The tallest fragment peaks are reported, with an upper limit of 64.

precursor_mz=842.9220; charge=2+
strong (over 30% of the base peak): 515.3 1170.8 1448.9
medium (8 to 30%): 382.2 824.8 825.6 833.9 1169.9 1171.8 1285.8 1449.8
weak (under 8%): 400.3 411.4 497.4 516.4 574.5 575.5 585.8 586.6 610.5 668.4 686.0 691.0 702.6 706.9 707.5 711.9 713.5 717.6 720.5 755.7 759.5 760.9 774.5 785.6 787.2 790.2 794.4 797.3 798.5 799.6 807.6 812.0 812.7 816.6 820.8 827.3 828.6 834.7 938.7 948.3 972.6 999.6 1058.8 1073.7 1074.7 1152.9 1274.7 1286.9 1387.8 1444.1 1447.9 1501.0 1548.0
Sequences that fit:
1) HVYDPTC[+57.0215]GSGSLLLR[+10.0083] (0.99)
PTMs: carbamidomethylation on C7 and a heavy SILAC label on R15 | Stretches of unproven order: S9-L12, L14-R15
Marked peaks: b3-H2O (382.2); b3 (400.3); y3 (411.4); b4-H2O (497.4); b4 (515.3); b4 13C (516.4); b6 (713.5); y7 (755.7); y14²⁺ (774.5); y8 (812.7); precursor-H2O²⁺ (833.9); y9 (972.6); b9-H2O (999.6); y10 (1073.7); y11 (1170.8); y11 13C (1171.8); b12 (1274.7); y12 (1285.8); y12 13C (1286.9); b13 (1387.8); y13 (1448.9); y13 13C (1449.8); y14 (1548.0)

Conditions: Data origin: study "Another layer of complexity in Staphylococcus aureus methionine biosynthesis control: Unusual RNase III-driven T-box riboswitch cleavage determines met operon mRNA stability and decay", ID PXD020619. The sample is from Staphylococcus aureus subsp. aureus str. Newman. Protease used: trypsin. Ions fragmented via CID. Expect fragment mass errors of up to 0.5 m/z.